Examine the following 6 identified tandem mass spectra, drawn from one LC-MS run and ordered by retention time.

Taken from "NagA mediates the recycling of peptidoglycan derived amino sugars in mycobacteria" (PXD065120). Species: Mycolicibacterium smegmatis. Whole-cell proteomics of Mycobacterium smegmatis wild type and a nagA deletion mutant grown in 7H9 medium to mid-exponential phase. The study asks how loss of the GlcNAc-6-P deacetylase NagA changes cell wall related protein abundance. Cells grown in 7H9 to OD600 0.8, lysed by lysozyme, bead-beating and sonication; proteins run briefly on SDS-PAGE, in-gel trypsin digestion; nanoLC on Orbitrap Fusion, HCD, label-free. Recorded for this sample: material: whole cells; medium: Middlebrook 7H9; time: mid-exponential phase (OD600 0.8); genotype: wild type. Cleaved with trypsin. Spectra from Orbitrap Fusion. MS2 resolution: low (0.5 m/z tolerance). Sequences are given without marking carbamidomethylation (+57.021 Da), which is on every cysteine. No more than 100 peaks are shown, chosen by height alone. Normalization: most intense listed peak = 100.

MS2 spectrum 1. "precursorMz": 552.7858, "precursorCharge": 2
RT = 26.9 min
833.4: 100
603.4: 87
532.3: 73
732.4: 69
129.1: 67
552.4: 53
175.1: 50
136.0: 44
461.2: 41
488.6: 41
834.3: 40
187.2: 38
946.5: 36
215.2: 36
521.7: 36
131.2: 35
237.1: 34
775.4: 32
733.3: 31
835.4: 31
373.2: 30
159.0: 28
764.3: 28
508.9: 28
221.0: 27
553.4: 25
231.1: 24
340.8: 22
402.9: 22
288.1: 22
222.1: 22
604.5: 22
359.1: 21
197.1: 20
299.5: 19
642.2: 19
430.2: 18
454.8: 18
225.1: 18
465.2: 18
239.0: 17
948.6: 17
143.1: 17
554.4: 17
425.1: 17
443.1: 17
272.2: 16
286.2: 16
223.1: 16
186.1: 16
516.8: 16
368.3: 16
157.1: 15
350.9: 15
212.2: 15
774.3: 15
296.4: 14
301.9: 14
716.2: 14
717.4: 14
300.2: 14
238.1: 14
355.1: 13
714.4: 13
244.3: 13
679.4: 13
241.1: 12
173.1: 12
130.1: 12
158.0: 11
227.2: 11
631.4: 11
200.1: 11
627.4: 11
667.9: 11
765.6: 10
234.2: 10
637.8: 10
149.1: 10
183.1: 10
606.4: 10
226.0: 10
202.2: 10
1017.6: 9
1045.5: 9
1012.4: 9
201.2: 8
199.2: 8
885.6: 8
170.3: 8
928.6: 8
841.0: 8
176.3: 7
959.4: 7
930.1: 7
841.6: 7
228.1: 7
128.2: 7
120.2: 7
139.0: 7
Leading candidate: SALTEAASAQR, 0.99
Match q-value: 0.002
Taxon: Mycolicibacterium smegmatis
Fragment ions: 131.2 [a(2)], 159.0 [b(2)], 175.1 [y(1)], 244.3 [a(3)], 272.2 [b(3)], 355.1 [b(4)-18], 373.2 [b(4)], 461.2 [y(4)], 532.3 [y(5)], 603.4 [y(6)], 604.5 [y(6) isotope], 732.4 [y(7)], 733.3 [y(7) isotope], 833.4 [y(8)], 834.3 [y(8) isotope], 928.6 [y(9)-18], 946.5 [y(9)], 1017.6 [y(10)]

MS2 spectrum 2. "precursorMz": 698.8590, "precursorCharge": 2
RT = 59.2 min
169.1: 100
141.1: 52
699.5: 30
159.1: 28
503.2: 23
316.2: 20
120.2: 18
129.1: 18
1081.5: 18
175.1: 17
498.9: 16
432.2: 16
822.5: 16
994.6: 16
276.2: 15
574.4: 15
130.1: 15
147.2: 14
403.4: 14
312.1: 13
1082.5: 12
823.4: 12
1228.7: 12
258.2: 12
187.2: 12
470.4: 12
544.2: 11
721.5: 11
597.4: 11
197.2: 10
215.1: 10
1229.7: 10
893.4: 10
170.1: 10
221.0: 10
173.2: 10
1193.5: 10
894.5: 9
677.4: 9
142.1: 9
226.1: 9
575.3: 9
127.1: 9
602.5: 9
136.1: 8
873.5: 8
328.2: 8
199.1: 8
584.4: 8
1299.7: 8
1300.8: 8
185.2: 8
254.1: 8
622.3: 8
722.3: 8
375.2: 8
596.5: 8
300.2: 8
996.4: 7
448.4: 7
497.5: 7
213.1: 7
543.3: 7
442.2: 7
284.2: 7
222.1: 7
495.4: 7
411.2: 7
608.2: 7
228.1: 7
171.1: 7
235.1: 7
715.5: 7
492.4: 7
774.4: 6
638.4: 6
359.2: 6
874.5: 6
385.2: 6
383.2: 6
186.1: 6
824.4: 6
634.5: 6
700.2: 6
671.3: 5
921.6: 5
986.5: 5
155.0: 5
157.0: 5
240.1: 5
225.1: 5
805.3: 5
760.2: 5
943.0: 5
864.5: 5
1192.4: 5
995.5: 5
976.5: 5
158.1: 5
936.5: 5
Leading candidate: PAFSTATFAAGVEK, 0.99
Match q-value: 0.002
Fragment ions: 120.2 [imm F], 129.1 [y(1)-18], 141.1 [a(2)], 147.2 [y(1)], 169.1 [b(2)], 258.2 [y(2)-18], 276.2 [y(2)], 316.2 [b(3)], 385.2 [b(4)-18], 432.2 [y(4)], 503.2 [y(5)], 574.4 [y(6)], 575.3 [b(6)], 721.5 [y(7)], 822.5 [y(8)], 893.4 [y(9)], 976.5 [y(10)-18], 994.6 [y(10)], 995.5 [y(10) isotope], 1081.5 [y(11)], 1082.5 [y(11) isotope], 1228.7 [y(12)], 1229.7 [y(12) isotope], 1299.7 [y(13)], 1300.8 [y(13) isotope]

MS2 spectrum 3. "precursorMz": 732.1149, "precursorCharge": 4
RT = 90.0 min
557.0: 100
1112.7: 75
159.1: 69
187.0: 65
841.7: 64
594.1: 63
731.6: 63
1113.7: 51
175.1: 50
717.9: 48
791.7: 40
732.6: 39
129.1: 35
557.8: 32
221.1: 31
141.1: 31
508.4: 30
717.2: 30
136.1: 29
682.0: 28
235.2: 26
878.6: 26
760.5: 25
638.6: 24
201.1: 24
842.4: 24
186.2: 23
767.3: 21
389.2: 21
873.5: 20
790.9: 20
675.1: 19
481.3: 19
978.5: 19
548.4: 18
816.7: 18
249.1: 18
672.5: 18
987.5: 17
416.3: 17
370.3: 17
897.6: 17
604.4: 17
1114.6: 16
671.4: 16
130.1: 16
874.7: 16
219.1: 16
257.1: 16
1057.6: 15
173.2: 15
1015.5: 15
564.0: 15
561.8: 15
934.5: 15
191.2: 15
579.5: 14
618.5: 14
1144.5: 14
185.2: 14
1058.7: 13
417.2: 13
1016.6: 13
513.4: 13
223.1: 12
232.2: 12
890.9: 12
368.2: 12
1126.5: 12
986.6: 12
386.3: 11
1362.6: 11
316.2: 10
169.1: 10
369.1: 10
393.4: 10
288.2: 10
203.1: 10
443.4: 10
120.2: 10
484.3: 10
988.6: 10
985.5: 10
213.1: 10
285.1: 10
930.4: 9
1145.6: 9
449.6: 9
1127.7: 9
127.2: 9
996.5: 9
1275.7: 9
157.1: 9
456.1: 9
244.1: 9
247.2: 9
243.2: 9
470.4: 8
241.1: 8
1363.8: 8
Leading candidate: GEEAGKLWDASVTFASYPHFWELKR as its M+1 isotope, 0.99
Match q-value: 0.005
Taxon: Mycolicibacterium smegmatis
Fragment ions: 120.2 [imm F], 136.1 [imm Y], 159.1 [imm W], 169.1 [b(2)-18], 175.1 [y(1)], 187.0 [b(2)], 288.2 [a(3)], 316.2 [b(3)], 416.3 [y(3) or a(5)], 508.4 [y(7)^2], 557.0 [y(8)^2], 638.6 [y(9)^2], 682.0 [y(10)^2], 790.9 [y(12)^2], 841.7 [y(13)^2], 878.6 [y(6)], 934.5 [y(15)^2], 986.6 [b(9)], 1015.5 [y(7)], 1057.6 [b(10)], 1058.7 [b(10) isotope], 1112.7 [y(8)], 1113.7 [y(8) isotope], 1144.5 [b(11)], 1145.6 [b(11) isotope], 1275.7 [y(9)]

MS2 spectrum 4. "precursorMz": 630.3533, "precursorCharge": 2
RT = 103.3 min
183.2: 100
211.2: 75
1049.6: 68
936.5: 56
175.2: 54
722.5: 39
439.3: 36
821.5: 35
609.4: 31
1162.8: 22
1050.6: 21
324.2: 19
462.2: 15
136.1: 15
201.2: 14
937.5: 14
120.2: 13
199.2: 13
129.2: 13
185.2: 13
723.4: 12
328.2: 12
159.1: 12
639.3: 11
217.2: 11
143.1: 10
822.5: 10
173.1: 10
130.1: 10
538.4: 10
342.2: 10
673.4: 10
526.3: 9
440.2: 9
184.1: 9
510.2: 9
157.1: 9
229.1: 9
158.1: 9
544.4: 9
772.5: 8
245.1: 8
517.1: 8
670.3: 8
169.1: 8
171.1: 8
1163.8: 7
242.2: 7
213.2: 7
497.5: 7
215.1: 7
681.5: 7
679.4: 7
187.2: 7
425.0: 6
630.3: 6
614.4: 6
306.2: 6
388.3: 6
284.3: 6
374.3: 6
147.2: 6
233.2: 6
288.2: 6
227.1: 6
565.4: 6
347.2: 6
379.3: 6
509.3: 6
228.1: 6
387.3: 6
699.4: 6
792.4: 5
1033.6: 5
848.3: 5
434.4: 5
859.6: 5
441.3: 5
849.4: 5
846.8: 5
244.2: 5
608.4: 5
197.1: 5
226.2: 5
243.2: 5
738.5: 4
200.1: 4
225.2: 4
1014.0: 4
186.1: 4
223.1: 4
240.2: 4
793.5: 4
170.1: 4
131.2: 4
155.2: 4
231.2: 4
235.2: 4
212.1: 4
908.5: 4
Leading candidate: PLLDVLFATDR, 0.99
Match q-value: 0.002
Taxon: Mycolicibacterium smegmatis
Fragment ions: 120.2 [imm F], 157.1 [y(1)-18], 175.2 [y(1)], 183.2 [a(2)], 211.2 [b(2)], 324.2 [b(3)], 374.3 [y(3)-17], 439.3 [b(4)], 440.2 [b(4) isotope], 462.2 [y(4)], 538.4 [b(5)], 609.4 [y(5)], 722.5 [y(6)], 723.4 [y(6) isotope], 821.5 [y(7)], 822.5 [y(7) isotope], 936.5 [y(8)], 937.5 [y(8) isotope], 1049.6 [y(9)], 1050.6 [y(9) isotope], 1162.8 [y(10)], 1163.8 [y(10) isotope]

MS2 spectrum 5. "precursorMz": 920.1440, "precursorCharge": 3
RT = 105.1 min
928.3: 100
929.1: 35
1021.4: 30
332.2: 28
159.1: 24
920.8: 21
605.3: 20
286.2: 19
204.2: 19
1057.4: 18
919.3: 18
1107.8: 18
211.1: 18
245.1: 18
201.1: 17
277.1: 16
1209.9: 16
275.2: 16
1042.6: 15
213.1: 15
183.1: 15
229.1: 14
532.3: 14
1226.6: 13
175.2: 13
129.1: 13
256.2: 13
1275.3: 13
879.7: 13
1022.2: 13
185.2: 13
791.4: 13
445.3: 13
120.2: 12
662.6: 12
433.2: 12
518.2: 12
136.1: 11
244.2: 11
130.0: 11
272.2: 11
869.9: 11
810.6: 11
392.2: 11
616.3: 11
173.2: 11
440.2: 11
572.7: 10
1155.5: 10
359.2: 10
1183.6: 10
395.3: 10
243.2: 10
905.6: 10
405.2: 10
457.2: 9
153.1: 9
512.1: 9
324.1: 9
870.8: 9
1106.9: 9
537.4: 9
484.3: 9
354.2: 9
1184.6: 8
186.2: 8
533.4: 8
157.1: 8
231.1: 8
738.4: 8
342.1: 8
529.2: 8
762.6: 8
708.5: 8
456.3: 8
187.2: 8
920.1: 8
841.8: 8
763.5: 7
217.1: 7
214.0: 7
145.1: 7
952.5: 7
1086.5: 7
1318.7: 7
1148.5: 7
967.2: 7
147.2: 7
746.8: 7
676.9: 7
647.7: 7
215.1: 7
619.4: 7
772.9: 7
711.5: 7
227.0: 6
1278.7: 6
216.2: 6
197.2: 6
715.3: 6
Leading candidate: LPMGFTAWPPWRPGVLFTGDSLGAGK, 0.99
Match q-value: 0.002
Taxon: Mycolicibacterium smegmatis
Fragment ions: 120.2 [imm F], 129.1 [y(1)-18], 147.2 [y(1)], 159.1 [imm W], 183.1 [a(2)], 204.2 [y(2)], 211.1 [b(2)], 275.2 [y(3)], 332.2 [y(4)], 342.1 [b(3)], 445.3 [y(5)], 532.3 [y(6)], 879.7 [y(17)^2], 928.3 [y(18)^2], 952.5 [y(10)], 1021.4 [y(19)^2], 1148.5 [b(21)-18^2], 1318.7 [y(14)]

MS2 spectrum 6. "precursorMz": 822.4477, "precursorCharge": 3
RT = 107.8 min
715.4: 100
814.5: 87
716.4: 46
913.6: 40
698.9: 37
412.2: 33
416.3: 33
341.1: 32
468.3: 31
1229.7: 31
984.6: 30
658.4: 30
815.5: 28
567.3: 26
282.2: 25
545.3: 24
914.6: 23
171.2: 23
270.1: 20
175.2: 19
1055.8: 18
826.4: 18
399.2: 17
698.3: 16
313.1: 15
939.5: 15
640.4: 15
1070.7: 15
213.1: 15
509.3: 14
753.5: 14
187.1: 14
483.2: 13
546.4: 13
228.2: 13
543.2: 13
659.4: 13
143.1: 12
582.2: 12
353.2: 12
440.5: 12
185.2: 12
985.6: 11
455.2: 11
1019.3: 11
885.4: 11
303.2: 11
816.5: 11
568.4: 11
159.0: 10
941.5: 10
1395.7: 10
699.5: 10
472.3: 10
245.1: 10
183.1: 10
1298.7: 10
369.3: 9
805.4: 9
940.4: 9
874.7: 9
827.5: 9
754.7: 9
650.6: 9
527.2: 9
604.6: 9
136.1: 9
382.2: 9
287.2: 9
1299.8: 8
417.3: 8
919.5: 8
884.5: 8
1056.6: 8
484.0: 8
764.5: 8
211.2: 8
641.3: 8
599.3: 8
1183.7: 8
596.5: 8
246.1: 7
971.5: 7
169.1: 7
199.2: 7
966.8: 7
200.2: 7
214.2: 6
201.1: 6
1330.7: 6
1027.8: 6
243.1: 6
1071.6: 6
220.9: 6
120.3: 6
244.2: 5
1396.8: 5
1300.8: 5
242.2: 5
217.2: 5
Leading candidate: VSPLAVQMIMPN[Deamidated]GAAAVVGLELGAR, 0.95
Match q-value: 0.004
Taxon: Mycolicibacterium smegmatis
Fragment ions: 159.0 [a(2)], 169.1 [b(2)-18], 175.2 [y(1)], 187.1 [b(2)], 228.2 [y(2)-18], 303.2 [y(3)], 399.2 [y(4)-17], 416.3 [y(4)], 417.3 [y(4) isotope], 468.3 [b(5)], 545.3 [y(5)], 567.3 [b(6)], 568.4 [b(6) isotope], 640.4 [y(6)-18], 658.4 [y(6)], 659.4 [y(6) isotope], 698.3 [y(15)^2 or y(7)-17], 715.4 [y(7)], 716.4 [y(7) isotope], 814.5 [y(8)], 815.5 [y(8) isotope], 826.4 [b(8) or b(17)^2], 913.6 [y(9)], 914.6 [y(9) isotope], 939.5 [b(9)], 940.4 [b(9) isotope], 984.6 [y(10)], 985.6 [y(10) isotope], 1055.8 [y(11)], 1056.6 [y(11) isotope], 1070.7 [b(10)], 1071.6 [b(10) isotope], 1298.7 [y(14)], 1299.8 [y(14) isotope], 1395.7 [y(15)], 1396.8 [y(15) isotope]